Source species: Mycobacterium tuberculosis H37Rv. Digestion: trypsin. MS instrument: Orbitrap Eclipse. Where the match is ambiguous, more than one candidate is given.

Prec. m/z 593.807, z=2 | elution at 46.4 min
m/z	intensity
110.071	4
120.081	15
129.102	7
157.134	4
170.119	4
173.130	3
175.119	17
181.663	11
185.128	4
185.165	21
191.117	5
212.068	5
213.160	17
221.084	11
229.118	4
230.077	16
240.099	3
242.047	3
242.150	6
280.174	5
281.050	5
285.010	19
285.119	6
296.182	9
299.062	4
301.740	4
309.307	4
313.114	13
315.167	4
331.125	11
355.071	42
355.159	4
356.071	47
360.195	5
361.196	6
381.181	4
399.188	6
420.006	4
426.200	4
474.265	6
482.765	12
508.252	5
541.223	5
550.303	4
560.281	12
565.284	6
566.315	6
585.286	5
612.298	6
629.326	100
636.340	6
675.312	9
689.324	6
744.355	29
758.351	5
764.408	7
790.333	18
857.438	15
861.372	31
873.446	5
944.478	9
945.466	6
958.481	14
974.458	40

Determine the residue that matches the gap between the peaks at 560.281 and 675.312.
It works out to 115.031, which fits aspartate (D) (residue mass 115.027).

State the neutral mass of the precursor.
Result 1185.599 Da; calc: (m/z − 1.00728) × 2.

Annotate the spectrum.
y9 = 974.458, y8 = 861.372, a2 = 185.165, y7 = 790.333, y1 = 175.119, b2 = 213.160, y5 = 560.281, y6 = 675.312, y3 = 360.195

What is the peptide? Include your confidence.
IVLADDAEGQR - 99%
Probable co-eluting peptide: DNTLDPEVER, charge 2, m/z 594.28; its peaks: b2 = 230.077, b3 = 331.125, y5 = 629.326, y6 = 744.355, y7 = 857.438, y8 = 958.481